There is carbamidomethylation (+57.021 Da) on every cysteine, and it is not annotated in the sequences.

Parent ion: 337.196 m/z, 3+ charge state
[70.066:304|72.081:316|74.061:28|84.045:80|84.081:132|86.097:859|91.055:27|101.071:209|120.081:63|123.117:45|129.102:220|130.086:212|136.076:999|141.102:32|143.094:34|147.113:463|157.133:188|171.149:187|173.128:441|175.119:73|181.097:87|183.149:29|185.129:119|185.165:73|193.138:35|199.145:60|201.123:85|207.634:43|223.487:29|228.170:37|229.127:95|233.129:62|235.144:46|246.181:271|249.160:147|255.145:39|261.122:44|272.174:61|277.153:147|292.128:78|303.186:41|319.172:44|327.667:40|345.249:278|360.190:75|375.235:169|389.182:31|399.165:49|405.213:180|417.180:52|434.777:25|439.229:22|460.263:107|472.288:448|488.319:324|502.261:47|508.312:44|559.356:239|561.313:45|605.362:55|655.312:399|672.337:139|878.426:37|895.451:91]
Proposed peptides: {"LYQPYVVK": "99%"}
Molecular formula: C50H76N10O12 | Calculated monoisotopic mass: 1008.5644 Da | Intensity explained: 64% | Bond coverage: 6 of 7 | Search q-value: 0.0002
Identified fragments:
147.113	y1
74.061	y1 2+
246.181	y2
345.249	y3
173.128	y3 2+
508.312	y4
605.362	y5
303.186	y5 2+
277.153	b2
405.213	b3
502.261	b4
129.102	y1-H2O
130.086	y1-NH3
228.170	y2-H2O
249.160	a2
171.149	internal VV-CO
199.145	internal VV
233.129	internal PY-CO
261.122	internal PY
292.128	internal YQ
360.190	internal PYV
389.182	internal YQP
70.066	imm(P)
72.081	imm(V)
84.045	imm(Q-NH3)
84.081	imm(K-NH3)
86.097	imm(L/I)
101.071	imm(Q)
136.076	imm(Y)

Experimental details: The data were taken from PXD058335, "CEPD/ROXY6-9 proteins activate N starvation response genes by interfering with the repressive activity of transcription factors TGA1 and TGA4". The specimen is from Arabidopsis thaliana. Experimental condition: strain: Col-0; material: root; treatment: biotin 150 µM, 1 h; extract: streptavidin pull-down of biotinylated proteins. Digestion of the proteins employed trypsin. What were the spectra measured on? Q Exactive HF. Where isotope peaks gave a fragment's charge, it was converted to its singly charged m/z.